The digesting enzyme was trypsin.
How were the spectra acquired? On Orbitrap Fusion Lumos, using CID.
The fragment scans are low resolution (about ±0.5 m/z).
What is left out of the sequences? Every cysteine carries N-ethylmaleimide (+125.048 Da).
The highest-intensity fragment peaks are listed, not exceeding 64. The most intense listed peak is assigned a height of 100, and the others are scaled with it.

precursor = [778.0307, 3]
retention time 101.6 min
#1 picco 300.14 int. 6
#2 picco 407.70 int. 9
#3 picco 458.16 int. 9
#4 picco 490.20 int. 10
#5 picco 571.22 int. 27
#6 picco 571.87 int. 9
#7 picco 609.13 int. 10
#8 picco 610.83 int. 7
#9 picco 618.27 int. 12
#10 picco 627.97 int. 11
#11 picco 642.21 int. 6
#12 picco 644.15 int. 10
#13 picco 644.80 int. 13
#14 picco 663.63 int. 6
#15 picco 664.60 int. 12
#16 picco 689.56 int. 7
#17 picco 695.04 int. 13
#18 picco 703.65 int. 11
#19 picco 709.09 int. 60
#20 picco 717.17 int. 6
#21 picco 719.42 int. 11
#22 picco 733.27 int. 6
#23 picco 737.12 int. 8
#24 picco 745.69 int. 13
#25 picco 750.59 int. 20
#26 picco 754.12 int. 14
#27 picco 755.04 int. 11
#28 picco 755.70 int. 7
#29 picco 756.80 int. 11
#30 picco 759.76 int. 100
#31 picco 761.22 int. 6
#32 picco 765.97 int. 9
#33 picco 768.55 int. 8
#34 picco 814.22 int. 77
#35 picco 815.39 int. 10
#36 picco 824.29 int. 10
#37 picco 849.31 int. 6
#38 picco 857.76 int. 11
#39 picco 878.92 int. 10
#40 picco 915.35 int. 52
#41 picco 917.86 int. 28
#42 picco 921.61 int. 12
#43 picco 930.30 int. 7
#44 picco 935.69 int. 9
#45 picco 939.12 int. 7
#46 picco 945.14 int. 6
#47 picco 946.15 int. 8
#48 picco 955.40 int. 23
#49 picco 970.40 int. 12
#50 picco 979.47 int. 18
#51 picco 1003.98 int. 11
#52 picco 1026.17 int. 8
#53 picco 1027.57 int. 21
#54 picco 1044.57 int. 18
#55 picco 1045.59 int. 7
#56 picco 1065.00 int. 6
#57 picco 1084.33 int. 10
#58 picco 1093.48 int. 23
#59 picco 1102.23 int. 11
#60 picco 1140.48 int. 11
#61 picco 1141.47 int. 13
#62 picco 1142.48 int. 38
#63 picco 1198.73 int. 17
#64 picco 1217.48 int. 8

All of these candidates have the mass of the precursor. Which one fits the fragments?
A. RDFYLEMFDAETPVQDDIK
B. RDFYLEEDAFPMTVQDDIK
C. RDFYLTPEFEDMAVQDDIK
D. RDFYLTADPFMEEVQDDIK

RDFYLEMFDAETPVQDDIK, candidate A. Match counts for b and y ions: 23 for A, 11 for B, 9 for C and 10 for D.

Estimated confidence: 99%
Annotation: 407.70 = y_7(2+), 458.16 = y_8(2+), 490.20 = y_4, 609.13 = b_9(2+), 618.27 = y_5, 644.80 = b_10(2+), 689.56 = y_12(2+), 709.09 = b_11(2+), 717.17 = y_6, 759.76 = b_12(2+), 814.22 = y_7, 815.39 = y_7 isotope, 824.29 = b_6, 857.76 = b_14(2+), 915.35 = y_8, 955.40 = b_7, 970.40 = b_16-18(2+), 979.47 = b_16(2+), 1044.57 = y_9, 1045.59 = y_9 isotope, 1084.33 = b_8-18 or b_18-18(2+), 1093.48 = b_18(2+), 1102.23 = b_8, 1217.48 = b_9